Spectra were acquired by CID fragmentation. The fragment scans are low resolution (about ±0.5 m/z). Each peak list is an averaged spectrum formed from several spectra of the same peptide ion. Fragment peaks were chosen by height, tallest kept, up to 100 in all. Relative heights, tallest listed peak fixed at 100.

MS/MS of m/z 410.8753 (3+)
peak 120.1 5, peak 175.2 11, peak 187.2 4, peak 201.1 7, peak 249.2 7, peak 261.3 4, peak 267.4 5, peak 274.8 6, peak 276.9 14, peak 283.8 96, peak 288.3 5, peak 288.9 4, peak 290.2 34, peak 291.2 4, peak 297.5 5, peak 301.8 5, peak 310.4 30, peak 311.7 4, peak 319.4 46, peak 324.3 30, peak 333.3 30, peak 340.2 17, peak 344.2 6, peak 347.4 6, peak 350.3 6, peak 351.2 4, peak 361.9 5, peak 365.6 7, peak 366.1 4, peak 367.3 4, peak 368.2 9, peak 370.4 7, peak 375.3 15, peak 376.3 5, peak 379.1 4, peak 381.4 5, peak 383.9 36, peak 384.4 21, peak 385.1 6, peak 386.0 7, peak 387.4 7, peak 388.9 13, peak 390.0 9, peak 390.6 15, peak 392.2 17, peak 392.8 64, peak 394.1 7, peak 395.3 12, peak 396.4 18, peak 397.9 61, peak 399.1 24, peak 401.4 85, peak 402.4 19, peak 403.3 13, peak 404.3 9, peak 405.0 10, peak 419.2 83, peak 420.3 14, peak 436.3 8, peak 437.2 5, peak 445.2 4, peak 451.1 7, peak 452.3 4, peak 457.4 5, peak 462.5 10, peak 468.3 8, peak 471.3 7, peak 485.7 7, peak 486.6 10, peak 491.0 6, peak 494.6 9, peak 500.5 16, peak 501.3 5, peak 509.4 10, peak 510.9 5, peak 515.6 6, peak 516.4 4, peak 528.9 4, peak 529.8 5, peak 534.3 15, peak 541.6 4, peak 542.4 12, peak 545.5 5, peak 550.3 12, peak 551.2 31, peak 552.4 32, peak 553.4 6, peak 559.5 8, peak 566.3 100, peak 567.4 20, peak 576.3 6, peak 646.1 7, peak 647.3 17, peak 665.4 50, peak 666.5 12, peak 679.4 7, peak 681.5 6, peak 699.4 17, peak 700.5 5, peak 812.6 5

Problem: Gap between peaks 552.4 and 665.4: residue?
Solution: Measured gap 113.0 versus residue mass 113.1: a match to leucine or isoleucine (L/I).

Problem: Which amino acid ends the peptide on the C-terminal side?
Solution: Arginine, R.

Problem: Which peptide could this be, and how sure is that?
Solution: LEHATLFEDR, high, 99%

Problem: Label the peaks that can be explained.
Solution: 566.3 -> y(4), 283.8 -> y(4)^2, 419.2 -> y(3), 397.9 -> b(7)-18^2, 665.4 -> b(6), 290.2 -> y(2), 552.4 -> b(5), 324.3 -> b(6)-18^2 or y(8)-18^3, 333.3 -> b(6)^2, 567.4 -> y(4) isotope, 340.2 -> y(5)^2, 390.6 -> y(6)^2, 534.3 -> b(5)-18, 420.3 -> y(3) isotope, 276.9 -> b(5)^2, 666.5 -> b(6) isotope, 550.3 -> y(9)-18^2, 175.2 -> y(1), 462.5 -> b(8)-18^2, 405.0 -> precursor-18^3, 679.4 -> y(5), 471.3 -> b(8)^2, 553.4 -> b(5) isotope, 120.1 -> immonium F

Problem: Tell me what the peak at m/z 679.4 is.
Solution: For m/z 679.4, the assignment is y(5): the last 5 residues (LFEDR), charge 1+.